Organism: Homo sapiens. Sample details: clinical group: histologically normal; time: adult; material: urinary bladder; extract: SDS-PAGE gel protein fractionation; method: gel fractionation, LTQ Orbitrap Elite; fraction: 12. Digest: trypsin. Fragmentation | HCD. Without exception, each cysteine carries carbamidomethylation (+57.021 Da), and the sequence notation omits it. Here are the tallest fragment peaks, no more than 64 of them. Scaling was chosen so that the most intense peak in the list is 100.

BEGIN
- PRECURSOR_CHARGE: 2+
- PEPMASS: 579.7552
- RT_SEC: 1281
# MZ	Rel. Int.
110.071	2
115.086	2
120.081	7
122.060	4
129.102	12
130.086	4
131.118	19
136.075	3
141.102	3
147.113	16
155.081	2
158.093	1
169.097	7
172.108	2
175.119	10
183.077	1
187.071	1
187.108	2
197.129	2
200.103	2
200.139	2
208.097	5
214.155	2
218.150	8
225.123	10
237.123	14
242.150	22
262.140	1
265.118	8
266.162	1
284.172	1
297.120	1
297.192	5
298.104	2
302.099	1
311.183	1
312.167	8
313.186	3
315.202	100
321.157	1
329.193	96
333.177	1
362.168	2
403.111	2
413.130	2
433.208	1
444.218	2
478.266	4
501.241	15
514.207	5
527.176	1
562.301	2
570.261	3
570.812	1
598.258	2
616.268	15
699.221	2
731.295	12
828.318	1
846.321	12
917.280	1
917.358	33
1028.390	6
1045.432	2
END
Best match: LQADDN[Deamidated]GDPGR [0.99]
Calculated mass: 1157.4949 Da
Source protein: Fibroleukin (FGL2, Q14314)
Precursor neutral mass: 1157.496 Da
Order taken from the database: L1-Q2, P9-G10
Assigned peaks:
PG internal	155.081
y1-NH3	158.093
QA-CO internal	172.108
y1	175.119
AD internal	187.071
QA internal	200.103
a2	214.155
b2-NH3	225.123
b2	242.150
ADD internal	302.099
y3-H2O	311.183
y3-NH3	312.167
b3	313.186
y3	329.193
DDN[Deamidated]G internal	403.111
y4	444.218
y5	501.241
y10-H2O++	514.207
y6-H2O	598.258
y6	616.268
y7	731.295
y8-H2O	828.318
y8	846.321
y9	917.358
y10-NH3	1028.390